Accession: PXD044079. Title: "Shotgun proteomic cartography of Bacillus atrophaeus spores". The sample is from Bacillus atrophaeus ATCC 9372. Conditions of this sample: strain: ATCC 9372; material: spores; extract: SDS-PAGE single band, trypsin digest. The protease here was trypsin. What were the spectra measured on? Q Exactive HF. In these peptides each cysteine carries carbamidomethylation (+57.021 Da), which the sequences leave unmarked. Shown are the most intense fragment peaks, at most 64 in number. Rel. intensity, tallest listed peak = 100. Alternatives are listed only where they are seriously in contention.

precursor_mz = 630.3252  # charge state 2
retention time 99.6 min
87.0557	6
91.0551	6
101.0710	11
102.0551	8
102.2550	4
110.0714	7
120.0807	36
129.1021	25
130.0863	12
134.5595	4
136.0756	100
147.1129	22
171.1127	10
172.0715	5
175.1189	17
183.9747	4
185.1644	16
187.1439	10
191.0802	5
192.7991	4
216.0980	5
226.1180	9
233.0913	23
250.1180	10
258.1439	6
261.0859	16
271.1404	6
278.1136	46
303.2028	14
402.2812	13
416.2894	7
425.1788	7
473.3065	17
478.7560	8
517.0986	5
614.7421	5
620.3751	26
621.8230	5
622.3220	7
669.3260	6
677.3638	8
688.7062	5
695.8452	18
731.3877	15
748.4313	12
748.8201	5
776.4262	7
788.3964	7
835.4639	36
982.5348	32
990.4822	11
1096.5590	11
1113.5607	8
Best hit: YNFSQFGLGVK
Certainty: confident, 99%
Formula: C60H86N14O16; Theoretical neutral mass: 1258.6346 Da; Mass error: +1.0 ppm; Share of listed intensity explained: 63%; Bonds covered: 9 of 10; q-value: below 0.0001; Residues whose order the peaks leave open: G9-V10
Fragment assignments: 136.08 (Imm-Y), 278.11 (b2), 835.46 (y8), 120.08 (Imm-F), 982.53 (y9), 620.38 (y6), 129.10 (y1-H2O), 147.11 (y1), 473.31 (y5), 261.09 (b2-NH3), 303.20 (y3), 130.09 (y1-NH3), 748.43 (y7), 1096.56 (y10), 101.07 (Imm-Q), 171.11 (internal GL), 250.12 (a2), 416.29 (y4), 425.18 (b3), 87.06 (Imm-N), 216.10 (internal SQ)